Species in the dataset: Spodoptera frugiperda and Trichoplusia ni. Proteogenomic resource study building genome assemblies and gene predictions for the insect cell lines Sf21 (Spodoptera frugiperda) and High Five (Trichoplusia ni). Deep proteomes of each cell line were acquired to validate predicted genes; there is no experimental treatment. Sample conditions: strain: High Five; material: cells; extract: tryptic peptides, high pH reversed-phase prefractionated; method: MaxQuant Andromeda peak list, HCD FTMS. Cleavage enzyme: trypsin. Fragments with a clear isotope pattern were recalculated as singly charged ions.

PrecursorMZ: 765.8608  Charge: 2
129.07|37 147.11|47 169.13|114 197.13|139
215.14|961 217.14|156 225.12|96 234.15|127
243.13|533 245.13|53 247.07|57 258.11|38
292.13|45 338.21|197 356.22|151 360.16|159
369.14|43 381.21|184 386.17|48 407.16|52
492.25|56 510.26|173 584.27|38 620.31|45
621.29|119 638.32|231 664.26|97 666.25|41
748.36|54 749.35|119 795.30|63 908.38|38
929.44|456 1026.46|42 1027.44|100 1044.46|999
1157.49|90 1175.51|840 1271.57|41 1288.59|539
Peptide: EILMDYQQEFSK
Match confidence: almost certain
Modifications: none
Molecular formula: C68H103N15O23S
Precursor mass error: -0.1 ppm
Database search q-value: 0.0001
Measured neutral mass: 1529.707 Da
Residues the ladder does not order: E1-I2, Y6-Q7
Explained peaks: 147.11 (y1), 234.15 (y2), 381.21 (y3), 510.26 (y4), 638.32 (y5), 929.44 (y7), 1044.46 (y8), 1175.51 (y9), 1288.59 (y10), 243.13 (b2), 356.22 (b3), 492.25 (y4-H2O), 620.31 (y5-H2O), 621.29 (y5-NH3), 748.36 (y6-H2O), 749.35 (y6-NH3), 1026.46 (y8-H2O), 1027.44 (y8-NH3), 1157.49 (y9-H2O), 1271.57 (y10-NH3), 225.12 (b2-H2O), 338.21 (b3-H2O), 584.27 (b5-H2O), 215.14 (a2), 217.14 (int. LM-CO), 245.13 (int. LM), 247.07 (int. MD), 258.11 (int. QE), 292.13 (int. YQ), 360.16 (int. LMD), 386.17 (int. QQE), 407.16 (int. DYQ)